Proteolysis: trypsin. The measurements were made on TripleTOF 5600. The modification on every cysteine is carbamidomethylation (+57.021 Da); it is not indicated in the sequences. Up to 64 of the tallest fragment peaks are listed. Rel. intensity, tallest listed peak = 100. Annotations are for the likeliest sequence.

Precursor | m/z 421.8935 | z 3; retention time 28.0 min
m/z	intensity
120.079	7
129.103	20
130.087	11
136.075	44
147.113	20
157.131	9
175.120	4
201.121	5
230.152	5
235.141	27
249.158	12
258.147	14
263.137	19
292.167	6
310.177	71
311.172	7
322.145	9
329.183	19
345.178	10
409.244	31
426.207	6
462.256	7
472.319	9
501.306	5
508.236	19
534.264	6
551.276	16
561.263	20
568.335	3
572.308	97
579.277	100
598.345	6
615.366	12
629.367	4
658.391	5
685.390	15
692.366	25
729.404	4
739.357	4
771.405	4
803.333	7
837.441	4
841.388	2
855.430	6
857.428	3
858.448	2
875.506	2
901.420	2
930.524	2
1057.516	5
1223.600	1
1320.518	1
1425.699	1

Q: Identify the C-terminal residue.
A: K = lysine.

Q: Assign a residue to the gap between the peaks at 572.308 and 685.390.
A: Peak-to-peak difference 113.082; matches leucine or isoleucine (L/I), residue mass 113.084.

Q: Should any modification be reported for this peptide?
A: Negative.

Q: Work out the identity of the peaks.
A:
m/z 129.103: y1-18
m/z 130.087: y1-17
m/z 136.075: immonium Y
m/z 147.113: y1
m/z 230.152: a2
m/z 258.147: b2
m/z 263.137: int(YV)
m/z 292.167: y2-18
m/z 310.177: y2
m/z 345.178: b3
m/z 409.244: y3
m/z 426.207: int(YVY)
m/z 508.236: b4
m/z 561.263: b5-18
m/z 572.308: y4
m/z 579.277: b5
m/z 685.390: y5
m/z 692.366: b6
m/z 855.430: b7

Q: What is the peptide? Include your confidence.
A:
* KESYAIYVYK	99%

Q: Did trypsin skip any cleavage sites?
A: 1 in total, after K1.

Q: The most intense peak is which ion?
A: m/z 579.277, ion b5, the first 5 residues (KESYA), charge 1+.

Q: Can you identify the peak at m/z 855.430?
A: For m/z 855.430, the assignment is b7: the first 7 residues (KESYAIY), charge 1+.